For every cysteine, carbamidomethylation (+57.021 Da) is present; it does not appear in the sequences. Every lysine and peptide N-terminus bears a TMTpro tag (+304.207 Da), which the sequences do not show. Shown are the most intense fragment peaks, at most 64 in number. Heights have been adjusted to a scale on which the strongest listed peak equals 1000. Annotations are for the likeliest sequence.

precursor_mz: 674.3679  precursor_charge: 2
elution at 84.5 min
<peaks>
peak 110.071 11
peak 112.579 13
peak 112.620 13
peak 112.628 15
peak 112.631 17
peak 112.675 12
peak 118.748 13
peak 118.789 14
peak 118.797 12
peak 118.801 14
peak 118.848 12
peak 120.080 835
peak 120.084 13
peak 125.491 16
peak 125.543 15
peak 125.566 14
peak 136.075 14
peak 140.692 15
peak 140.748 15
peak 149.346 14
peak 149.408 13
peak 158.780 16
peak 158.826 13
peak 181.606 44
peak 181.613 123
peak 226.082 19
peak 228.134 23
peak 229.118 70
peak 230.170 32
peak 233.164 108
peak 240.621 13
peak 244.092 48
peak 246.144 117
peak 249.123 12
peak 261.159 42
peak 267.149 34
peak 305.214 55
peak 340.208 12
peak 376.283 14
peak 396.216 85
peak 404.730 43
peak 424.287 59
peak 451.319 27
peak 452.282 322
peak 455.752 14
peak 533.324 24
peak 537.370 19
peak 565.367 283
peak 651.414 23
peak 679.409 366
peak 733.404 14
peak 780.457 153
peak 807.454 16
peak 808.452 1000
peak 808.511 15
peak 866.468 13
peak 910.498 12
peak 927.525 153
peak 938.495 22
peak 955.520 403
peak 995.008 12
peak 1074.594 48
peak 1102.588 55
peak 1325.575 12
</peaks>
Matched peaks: y2 at 246.144; b1 at 452.282; b2 at 565.367; b3 at 679.409; b4 at 808.452; b5 at 955.520; b6 at 1102.588; y2-H2O at 228.134; y2-NH3 at 229.118; b5-NH3 at 938.495; a1 at 424.287; a2 at 537.370; a3 at 651.414; a4 at 780.457; a5 at 927.525; a6 at 1074.594; internal-NE-H2O at 226.082; internal-FL-CO at 233.164; internal-NE at 244.092; internal-FL at 261.159; Imm-F at 120.080; tag ion at 305.214
Best match: FLNEFFLN
Chance of being right: 0.99
Modified residues: only the fixed ones
Elemental formula: C60[13C]7H95N11[15N]2O16
Theoretical neutral mass: 1346.7195 Da
Precursor error: +1.3 ppm
Backbone bonds with an ion: 6 of 7
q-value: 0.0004
Measured neutral mass: 1346.721 Da

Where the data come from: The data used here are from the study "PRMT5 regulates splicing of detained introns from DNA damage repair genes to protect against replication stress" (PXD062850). Sample species: Homo sapiens. The digest was prepared with trypsin. Measured on Orbitrap Eclipse (HCD).